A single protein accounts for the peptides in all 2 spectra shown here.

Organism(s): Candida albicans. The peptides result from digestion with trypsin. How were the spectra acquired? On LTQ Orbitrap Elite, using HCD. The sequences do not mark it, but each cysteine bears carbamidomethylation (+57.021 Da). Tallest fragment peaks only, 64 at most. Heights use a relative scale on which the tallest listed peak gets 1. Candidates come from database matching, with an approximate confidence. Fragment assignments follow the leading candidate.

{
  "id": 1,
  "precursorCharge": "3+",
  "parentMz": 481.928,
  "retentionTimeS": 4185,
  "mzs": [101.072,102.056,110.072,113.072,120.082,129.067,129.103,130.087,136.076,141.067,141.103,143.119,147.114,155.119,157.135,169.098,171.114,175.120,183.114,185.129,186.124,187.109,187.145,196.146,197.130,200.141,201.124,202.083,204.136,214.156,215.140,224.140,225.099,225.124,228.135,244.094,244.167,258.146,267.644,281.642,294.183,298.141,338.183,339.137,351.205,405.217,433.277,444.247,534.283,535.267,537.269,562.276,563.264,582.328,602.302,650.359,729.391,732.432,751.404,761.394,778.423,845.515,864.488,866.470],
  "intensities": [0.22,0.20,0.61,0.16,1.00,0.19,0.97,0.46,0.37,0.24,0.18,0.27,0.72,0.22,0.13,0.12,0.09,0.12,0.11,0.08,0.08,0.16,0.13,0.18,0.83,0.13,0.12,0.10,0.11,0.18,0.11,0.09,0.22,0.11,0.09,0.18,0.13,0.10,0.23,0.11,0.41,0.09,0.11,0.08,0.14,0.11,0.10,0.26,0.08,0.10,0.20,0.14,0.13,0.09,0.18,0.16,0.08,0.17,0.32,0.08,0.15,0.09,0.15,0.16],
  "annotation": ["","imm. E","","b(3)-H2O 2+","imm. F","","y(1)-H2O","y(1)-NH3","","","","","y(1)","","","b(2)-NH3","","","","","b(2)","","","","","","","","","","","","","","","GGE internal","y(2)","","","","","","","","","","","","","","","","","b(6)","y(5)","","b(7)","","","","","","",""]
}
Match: KGGEPLFLPCTPK (confidence 95%)

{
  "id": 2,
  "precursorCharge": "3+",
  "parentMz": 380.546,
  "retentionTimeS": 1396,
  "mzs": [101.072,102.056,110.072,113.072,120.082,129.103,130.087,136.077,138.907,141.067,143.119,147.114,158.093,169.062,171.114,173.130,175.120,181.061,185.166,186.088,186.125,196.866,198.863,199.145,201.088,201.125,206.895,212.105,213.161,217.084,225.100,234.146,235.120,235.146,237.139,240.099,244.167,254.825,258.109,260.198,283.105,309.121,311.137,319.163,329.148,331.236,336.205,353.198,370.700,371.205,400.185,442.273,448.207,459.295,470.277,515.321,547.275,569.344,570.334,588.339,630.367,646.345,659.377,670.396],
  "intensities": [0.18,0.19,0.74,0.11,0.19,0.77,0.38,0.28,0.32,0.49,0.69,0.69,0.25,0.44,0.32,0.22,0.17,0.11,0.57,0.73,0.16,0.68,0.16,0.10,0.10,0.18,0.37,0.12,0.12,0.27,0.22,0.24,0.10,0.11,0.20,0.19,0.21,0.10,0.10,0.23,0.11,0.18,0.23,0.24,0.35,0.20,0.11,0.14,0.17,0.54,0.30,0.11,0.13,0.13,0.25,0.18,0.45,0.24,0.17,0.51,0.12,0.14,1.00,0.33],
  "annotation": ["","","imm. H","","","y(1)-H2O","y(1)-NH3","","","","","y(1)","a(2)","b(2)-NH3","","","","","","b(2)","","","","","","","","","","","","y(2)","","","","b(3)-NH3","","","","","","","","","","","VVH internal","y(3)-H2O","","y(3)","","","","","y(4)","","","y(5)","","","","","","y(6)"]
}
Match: ANANVTVVHSK (confidence 99%)
Likely also present: VAEQALK/2 at m/z 379.73, with b(2) (171.114); y(2) (260.198); y(3) (331.236); y(4) (459.295); y(5) (588.339); y(6) (659.377)

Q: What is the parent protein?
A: C-1-tetrahydrofolate synthase, cytoplasmic (MIS11, Q59SM8).

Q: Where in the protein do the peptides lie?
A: KGGEPLFLPCTPK (135-147), ANANVTVVHSK (185-195).

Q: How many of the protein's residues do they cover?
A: 3% coverage, from 24 of 946 residues.